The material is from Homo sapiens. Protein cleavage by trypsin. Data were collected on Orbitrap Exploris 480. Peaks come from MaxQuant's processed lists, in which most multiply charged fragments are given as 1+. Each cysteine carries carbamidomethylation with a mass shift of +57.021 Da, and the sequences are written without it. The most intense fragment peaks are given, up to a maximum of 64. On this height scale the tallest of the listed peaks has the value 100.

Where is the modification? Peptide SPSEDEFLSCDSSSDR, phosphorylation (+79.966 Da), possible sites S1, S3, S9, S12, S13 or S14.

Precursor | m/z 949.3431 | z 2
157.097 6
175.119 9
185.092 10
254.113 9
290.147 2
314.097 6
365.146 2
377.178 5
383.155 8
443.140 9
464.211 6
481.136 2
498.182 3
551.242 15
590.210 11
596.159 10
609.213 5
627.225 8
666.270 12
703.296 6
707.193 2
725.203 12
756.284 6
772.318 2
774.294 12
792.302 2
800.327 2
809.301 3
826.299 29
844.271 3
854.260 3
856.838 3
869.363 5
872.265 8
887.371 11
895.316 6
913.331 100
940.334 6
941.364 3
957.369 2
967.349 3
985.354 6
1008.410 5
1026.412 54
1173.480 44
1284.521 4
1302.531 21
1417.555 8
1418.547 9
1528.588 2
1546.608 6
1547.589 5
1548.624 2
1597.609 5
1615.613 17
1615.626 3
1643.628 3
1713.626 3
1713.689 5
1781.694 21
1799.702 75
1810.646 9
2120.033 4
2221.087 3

Ion evidence (b2 at 185.092 and y15 at 1810.646) fits S3, not S1. What is seen for y8 at 913.331, y9 at 1026.412 and y10 at 1173.480 fits S3 and does not fit S9. S3 accounts for y8 at 913.331, y9 at 1026.412 and y10 at 1173.480, which S12 cannot do. The modification lies on S3, hence SPS[Phospho]EDEFLSCDSSSDR.

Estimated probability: 99%
Fragment ions: 913.33 is y8, 1026.41 is y9, 1173.48 is y10, 826.30 is y7, 1302.53 is y11, 1615.61 is y14-H3PO4, 551.24 is y5, 725.20 is b6, 666.27 is y6, 774.29 is b7-H3PO4, 887.37 is b8-H3PO4, 596.16 is b5, 185.09 is b2, 254.11 is b3-H3PO4, 1418.55 is y12 iso1, 1810.65 is y15, 175.12 is y1, 383.16 is b4-H3PO4, 1417.56 is y12, 627.23 is b6-H3PO4, 872.27 is b7, 985.35 is b8, 157.10 is a2, 464.21 is y4, 940.33 is precursor-H2O²⁺, 895.32 is y8-H2O, 1546.61 is y13, 377.18 is y3, 1008.41 is y9-H2O, 1284.52 is y11-H2O, 498.18 is b5-H3PO4, 856.84 is y15-H3PO4²⁺, 854.26 is b7-H2O, 844.27 is a7, 967.35 is b8-H2O, 707.19 is b6-H2O, 290.15 is y2, 1528.59 is y13-H2O, 481.14 is b4